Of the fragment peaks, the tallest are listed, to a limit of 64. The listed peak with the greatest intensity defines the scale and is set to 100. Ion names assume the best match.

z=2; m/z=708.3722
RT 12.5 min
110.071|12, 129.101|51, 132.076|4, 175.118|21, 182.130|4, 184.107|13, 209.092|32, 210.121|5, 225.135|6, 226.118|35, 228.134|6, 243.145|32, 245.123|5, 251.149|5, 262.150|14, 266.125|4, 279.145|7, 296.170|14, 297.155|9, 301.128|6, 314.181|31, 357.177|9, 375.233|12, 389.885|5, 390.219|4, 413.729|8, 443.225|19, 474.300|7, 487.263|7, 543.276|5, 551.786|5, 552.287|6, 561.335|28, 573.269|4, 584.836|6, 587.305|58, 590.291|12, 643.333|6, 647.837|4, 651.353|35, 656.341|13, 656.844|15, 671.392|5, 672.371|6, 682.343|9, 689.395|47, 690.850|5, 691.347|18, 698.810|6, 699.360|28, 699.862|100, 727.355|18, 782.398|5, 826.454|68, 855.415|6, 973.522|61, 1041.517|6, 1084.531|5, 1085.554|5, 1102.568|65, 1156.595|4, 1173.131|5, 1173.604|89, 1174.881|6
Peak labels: 175.118: y1+, 262.150: y2+, 375.233: y3+, 474.300: y4+, 561.335: y5+, 689.395: y6+, 826.454: y7+, 413.729: y7++, 973.522: y8+, 487.263: y8++, 1102.568: y9+, 551.786: y9++, 1173.604: y10+, 587.305: y10++, 651.353: y11++, 243.145: b2+, 314.181: b3+, 443.225: b4+, 590.291: b5+, 727.355: b6+, 855.415: b7+, 1041.517: b9+, 245.123: y2-NH3+, 671.392: y6-H2O+, 672.371: y6-NH3+, 1085.554: y9-NH3+, 543.276: y9-NH3++, 1156.595: y10-NH3+, 225.135: b2-H2O+, 226.118: b2-NH3+, 296.170: b3-H2O+, 297.155: b3-NH3+, 573.269: b5-NH3+, 699.360: prec-H2O++, 699.862: prec-NH3++, 266.125: internal HQ, 110.071: immonium H, 552.287: y9++ isotope
Interpretation: NKAEFHQSVISR
Confidence: near certain
Lower-ranked matches: none
PTMs: none; Molecular formula: C61H98N20O19; Calculated mass: 1414.7317 Da; Explained intensity: 78%; Bonds covered: 11 of 11; Protein match: Desmoglein-3 (DSG3, P32926); Position in protein: 351-362

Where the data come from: Biological source: Homo sapiens. Experimental condition: strain: HaCaT; material: keratinocyte cell lysate; medium: DMEM with 10% fetal bovine serum. Protease: trypsin. Acquired on Orbitrap Fusion with HCD.